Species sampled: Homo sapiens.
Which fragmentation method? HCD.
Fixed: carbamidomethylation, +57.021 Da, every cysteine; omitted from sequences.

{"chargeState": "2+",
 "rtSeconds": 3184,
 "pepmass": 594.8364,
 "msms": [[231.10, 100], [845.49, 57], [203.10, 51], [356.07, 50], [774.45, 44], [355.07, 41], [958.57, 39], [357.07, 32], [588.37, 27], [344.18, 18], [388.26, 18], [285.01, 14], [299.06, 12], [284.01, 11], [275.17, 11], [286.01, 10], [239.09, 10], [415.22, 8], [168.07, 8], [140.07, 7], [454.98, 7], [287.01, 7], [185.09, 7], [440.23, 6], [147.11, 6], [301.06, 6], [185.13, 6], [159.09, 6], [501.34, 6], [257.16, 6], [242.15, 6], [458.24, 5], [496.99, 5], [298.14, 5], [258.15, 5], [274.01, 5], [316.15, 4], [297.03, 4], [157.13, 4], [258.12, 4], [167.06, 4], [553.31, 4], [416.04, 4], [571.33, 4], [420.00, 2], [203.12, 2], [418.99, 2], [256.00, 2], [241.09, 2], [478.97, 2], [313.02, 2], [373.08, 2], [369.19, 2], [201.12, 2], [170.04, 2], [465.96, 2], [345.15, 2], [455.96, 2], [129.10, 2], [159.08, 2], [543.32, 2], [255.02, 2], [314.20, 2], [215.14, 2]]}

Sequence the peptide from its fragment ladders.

The neutral mass of the precursor (m/z 594.8364, 2+) is 1187.658 Da.

Stepping through the y ions from the C-terminus, beginning from water plus a proton (19.018):
y1 147.11: +128.09 = K
y2 275.17: +128.06 = Q
y3 388.26: +113.09 = L/I
y4 501.34: +113.08 = L/I
y5 588.37: +87.03 = S
y6 774.45: +186.08 = W
y7 845.49: +71.04 = A
y8 958.57: +113.08 = L/I
Delta mass, final y ion to intact peptide (MH+): 230.10 = tentatively E + T, or M + V, order unknown

b ions read from the N-terminal end; the starting point is a proton (1.007):
b2 231.10: +230.09 = tentatively E + T, or M + V, order unknown
b3 344.18: +113.08 = L/I
b4 415.22: +71.04 = A

Partial sequence: [230.09 Da]LAWSLLQK. Mass does not tell L from I, so L stands for either.

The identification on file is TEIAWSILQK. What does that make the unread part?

The gap of 230.09 is TE, calculated 230.090.
Peptide mass: 1187.655 Da (calculated).

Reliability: confident
Assigned peaks:
ion	m/z
y1	147.11
y2	275.17
y3	388.26
y4	501.34
y5	588.37
y6	774.45
y7	845.49
y8	958.57
b2	231.10
b3	344.18
b4	415.22
y1-H2O	129.10
y2-H2O	257.16
y2-NH3	258.15
a2	203.10
internal IA-CO	157.13
internal IA	185.13
internal SI	201.12
internal LQ	242.15
internal AW	258.12
internal SIL	314.20
internal AWS	345.15
internal IAWS	458.24
imm. W	159.09